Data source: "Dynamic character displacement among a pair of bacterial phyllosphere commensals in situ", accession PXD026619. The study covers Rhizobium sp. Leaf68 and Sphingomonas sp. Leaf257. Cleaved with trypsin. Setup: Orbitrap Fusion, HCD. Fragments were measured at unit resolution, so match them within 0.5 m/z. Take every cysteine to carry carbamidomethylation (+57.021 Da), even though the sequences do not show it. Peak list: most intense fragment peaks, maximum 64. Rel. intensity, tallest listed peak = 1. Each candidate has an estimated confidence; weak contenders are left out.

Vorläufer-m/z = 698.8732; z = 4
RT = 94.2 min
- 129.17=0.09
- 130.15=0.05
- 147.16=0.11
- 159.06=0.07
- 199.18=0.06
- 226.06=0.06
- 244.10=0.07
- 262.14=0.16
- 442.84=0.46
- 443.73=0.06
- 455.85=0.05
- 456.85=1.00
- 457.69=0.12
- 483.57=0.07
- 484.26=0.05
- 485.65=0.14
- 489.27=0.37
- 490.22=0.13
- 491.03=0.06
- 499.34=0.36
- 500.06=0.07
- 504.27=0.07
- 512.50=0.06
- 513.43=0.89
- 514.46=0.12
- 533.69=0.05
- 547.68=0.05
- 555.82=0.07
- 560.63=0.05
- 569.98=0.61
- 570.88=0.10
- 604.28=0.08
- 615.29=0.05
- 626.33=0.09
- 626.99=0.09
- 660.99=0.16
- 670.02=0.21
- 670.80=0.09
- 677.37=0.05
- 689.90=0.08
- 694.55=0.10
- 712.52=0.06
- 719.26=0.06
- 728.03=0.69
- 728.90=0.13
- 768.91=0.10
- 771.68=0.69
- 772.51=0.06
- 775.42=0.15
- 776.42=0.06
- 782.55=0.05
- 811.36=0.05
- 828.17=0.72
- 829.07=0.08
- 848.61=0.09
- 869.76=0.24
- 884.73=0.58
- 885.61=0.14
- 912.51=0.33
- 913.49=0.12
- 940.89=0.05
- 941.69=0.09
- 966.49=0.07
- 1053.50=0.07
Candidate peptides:
1) DAGFRIDHLLLSPQAADRLVDAGVDK (near certain, 99%)
PTMs: none; Chemical formula: C122H198N36O39; Precursor error: +0.7 ppm; Intensity explained: 69%; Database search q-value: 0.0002; From protein: Exodeoxyribonuclease III (xth, A0ABU5LRS5); Protein positions: 212-237
Fragment annotation:
* 129.17 = y1-18
* 147.16 = y1
* 159.06 = a2
* 226.06 = b3-18
* 244.10 = b3
* 262.14 = y2
* 456.85 = b8^2
* 485.65 = y14^3
* 489.27 = y5
* 490.22 = y5 13C
* 513.43 = b9^2
* 569.98 = b10^2
* 604.28 = y6
* 626.33 = b11^2
* 670.02 = b12^2
* 694.55 = p-18^4
* 728.03 = y14^2
* 768.91 = b21^3
* 771.68 = y15^2
* 775.42 = b7
* 776.42 = b7 13C
* 782.55 = b14^2
* 828.17 = y16^2
* 869.76 = y24^3
* 884.73 = y17^2
* 912.51 = b8
* 913.49 = b8 13C